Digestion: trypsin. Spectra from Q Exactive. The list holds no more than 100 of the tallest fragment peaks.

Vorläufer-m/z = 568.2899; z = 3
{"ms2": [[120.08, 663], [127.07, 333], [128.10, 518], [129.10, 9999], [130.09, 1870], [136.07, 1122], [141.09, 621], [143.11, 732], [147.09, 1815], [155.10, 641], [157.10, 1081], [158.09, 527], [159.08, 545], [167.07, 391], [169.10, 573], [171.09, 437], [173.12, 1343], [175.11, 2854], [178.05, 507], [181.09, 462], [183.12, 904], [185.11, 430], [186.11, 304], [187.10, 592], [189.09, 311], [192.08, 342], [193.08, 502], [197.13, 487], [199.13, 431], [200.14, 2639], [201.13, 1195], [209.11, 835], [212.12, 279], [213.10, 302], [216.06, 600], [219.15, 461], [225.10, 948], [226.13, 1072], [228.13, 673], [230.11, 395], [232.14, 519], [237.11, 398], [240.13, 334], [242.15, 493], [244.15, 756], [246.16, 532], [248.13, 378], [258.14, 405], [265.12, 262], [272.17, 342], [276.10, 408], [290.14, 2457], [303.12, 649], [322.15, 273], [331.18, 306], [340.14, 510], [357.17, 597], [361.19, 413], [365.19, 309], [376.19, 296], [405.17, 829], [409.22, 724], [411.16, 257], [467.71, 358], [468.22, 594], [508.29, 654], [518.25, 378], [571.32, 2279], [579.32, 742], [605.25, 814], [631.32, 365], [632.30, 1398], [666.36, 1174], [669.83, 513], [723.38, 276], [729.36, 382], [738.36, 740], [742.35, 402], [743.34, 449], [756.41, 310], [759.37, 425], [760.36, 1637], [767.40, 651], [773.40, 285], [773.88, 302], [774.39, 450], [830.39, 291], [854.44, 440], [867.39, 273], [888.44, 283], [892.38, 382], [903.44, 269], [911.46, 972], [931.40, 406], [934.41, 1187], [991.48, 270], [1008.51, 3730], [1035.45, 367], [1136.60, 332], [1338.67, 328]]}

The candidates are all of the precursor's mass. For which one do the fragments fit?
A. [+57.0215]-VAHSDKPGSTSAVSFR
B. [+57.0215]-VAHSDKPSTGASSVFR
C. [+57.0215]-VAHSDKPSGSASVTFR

A fits best.

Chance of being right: 90%
Explained peaks:
* 409.22 = y3 +SFR
* 508.29 = y4 +V
* 579.32 = y5 +A
* 666.36 = y6 +S
* 767.40 = y7 +T
* 854.44 = y8 +S
* 911.46 = y9 +G
* 1008.51 = y10 +P
* 1136.60 = y11 +K
* 1338.67 = y13 +SD
* 669.83 = y13²⁺
* 738.36 = y14²⁺ +H
* 773.88 = y15²⁺ +A
* 157.10 = b1 +[+57.0215]-V
* 228.13 = b2 +A
* 365.19 = b3 +H
* 158.09 = y1-NH3
* 991.48 = y10-NH3
* 729.36 = y14-H2O²⁺
* 774.39 = b7-H2O
* 129.10 = a1
* 200.14 = a2
* 411.16 = internal AHSD
* 468.22 = internal HSDK
* 120.08 = imm F